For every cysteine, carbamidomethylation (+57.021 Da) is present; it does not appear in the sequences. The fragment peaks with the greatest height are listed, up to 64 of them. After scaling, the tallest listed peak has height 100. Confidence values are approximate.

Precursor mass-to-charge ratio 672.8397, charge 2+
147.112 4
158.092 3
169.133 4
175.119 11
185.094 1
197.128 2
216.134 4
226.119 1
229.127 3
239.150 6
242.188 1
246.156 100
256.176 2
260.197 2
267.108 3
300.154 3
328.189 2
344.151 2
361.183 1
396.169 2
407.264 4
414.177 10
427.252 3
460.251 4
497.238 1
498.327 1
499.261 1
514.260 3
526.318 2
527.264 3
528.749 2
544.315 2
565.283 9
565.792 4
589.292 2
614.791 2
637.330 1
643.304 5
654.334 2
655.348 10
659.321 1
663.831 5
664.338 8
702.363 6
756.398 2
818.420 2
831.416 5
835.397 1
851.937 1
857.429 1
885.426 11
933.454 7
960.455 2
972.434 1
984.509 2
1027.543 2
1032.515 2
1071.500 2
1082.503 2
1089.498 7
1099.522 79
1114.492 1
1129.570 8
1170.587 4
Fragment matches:
175.119 y1 +R
246.156 y2 +A
361.183 y3 +D
460.251 y4 +V
589.292 y5 +E
831.416 y7 +EI
960.455 y8 +E
1089.498 y9 +E
256.176 b2 +VR
514.260 b4 +EE
643.304 b5 +E
756.398 b6 +I
885.426 b7 +E
984.509 b8 +V
1099.522 b9 +D
158.092 y1-NH3
229.127 y2-NH3
344.151 y3-NH3
1071.500 y9-H2O
614.791 y10-NH3^2+
239.150 b2-NH3
497.238 b4-NH3
1082.503 b9-NH3
857.429 a7
663.831 parent-H2O^2+
First choice: VREEEIEVDAR
Est. probability: 0.99
Formula: C55H93N17O22; Theoretical neutral mass: 1343.6681 Da; Mass error: -2.4 ppm; Intensity explained: 67%; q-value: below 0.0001; Residues whose order the peaks leave open: V1-R2

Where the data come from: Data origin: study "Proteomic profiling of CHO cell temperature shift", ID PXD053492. Sample from Cricetulus griseus. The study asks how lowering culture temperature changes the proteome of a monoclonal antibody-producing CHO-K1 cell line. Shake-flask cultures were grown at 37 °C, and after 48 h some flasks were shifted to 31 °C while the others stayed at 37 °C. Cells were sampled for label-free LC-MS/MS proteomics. Conditions of this sample: strain: CHO-K1 (monoclonal antibody producing); material: cells; medium: SFM-II; treatment: 37 °C (no shift). The proteins were cleaved with trypsin. Data were collected with HCD fragmentation on Orbitrap Eclipse.